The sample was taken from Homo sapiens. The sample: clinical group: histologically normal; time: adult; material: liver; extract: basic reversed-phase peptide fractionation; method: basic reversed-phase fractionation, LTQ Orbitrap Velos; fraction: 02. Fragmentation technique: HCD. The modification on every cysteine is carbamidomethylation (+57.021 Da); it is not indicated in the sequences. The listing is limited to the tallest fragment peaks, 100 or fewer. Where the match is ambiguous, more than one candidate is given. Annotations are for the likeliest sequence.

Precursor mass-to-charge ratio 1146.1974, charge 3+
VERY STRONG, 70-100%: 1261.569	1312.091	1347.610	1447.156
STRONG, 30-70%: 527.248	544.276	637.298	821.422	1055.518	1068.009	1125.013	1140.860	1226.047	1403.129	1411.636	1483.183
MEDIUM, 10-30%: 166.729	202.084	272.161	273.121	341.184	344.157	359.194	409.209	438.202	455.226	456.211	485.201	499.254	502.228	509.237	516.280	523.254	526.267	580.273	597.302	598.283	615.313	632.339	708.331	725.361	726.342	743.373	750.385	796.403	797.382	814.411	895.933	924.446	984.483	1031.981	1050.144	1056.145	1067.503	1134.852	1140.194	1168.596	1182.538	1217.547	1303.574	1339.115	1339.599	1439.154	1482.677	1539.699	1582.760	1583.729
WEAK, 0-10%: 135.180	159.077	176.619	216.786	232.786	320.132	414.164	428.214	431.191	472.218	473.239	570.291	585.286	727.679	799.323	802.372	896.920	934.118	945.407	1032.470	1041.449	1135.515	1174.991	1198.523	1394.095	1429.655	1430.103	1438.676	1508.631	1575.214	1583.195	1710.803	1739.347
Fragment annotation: 159.08: b2+, 202.08: int. SN, 272.16: b3+, 273.12: int. SNA, 341.18: b4-H2O+, 344.16: int. SNAA, 359.19: b4+, 409.21: y3+, 455.23: b5-H2O+, 456.21: b5-NH3+, 473.24: b5+, 516.28: a6+, 523.25: y4+, 526.27: b6-H2O+, 527.25: b6-NH3+, 544.28: b6+, 597.30: b7-H2O+, 598.28: b7-NH3+, 615.31: b7+, 637.30: y5+, 725.36: b8-H2O+, 726.34: b8-NH3+, 743.37: b8+, 750.39: y6+, 796.40: b9-H2O+, 797.38: b9-NH3+, 814.41: b9+, 821.42: y7+, 924.45: y18++, 984.48: y8+, 1031.98: y20++, 1055.52: y9+, 1067.50: y21++, 1068.01: y21++ isotope, 1125.01: y22++, 1140.19: prec-H2O+++, 1168.60: y10+, 1182.54: y23++, 1217.55: y24-NH3++, 1226.05: y24++, 1261.57: y25++, 1303.57: b14+, 1312.09: y26++, 1339.12: y27-NH3++, 1347.61: y27++, 1403.13: y28-NH3++, 1411.64: y28++, 1447.16: y29++, 1482.68: y30++, 1483.18: y30++ isotope, 1539.70: y31++, 1582.76: y16+, 1583.20: y32++, 1710.80: y17+
Best candidate: TGISNAAQATASDDASQHQGGGGGELAYALNNFDK [99%]
Calculated monoisotopic mass: 3435.5563 Da
Explained intensity: 74%
Observed mass: 3435.570 Da
Stretches of unproven order: T1-G2, S16-Q17, G20-E25, F33-K35